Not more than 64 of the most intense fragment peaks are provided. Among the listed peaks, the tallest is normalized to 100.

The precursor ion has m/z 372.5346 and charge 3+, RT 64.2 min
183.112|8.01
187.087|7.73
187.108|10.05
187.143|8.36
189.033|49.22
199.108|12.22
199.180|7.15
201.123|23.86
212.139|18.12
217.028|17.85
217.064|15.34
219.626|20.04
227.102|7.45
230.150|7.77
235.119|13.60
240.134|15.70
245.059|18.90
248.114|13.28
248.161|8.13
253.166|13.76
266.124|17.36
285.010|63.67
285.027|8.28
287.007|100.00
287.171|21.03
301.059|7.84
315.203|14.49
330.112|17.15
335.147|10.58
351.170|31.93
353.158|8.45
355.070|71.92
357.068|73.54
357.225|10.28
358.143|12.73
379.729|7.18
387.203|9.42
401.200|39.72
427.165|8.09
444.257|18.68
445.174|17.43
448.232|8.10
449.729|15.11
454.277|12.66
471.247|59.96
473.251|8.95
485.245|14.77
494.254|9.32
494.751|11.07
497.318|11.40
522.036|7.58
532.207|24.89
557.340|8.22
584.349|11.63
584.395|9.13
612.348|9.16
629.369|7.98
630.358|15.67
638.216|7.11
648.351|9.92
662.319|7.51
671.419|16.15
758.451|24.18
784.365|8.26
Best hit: M[Oxidation]D[Dehydrated]LSSLRPAK
Chance of being right: 90%
PTMs: oxidation on M1 and dehydration on D2
Formula: C47H82N14O15S
Explained intensity: 26%
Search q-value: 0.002
From protein: Large ribosomal subunit protein uL15 (rplO, Q8KAJ0)
Location: 1-10
Protein's organism: Chlorobaculum tepidum
Precursor neutral mass: 1114.582 Da
Explained peaks:
401.200 b(7)++
532.207 b(5)
758.451 y(7)
201.123 y(2)-NH3
245.059 b(2)
444.257 int(SSLR)
445.174 b(4)
671.419 y(6)
217.064 a(2)
449.729 b(8)++
485.245 b(9)++
315.203 y(3)
358.143 b(3)
454.277 y(4)-NH3
357.225 int(SLR)
784.365 b(7)-NH3
427.165 b(4)-H2O
379.729 y(7)++

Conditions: This sample is of Chlorobaculum tepidum TLS origin. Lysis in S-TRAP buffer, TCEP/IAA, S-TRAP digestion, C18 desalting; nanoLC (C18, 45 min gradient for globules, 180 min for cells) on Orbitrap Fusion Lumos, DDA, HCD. Sample details: material: whole cell lysate; time: 20 hours post incubation. The proteins underwent trypsin digestion. Fragmentation: HCD.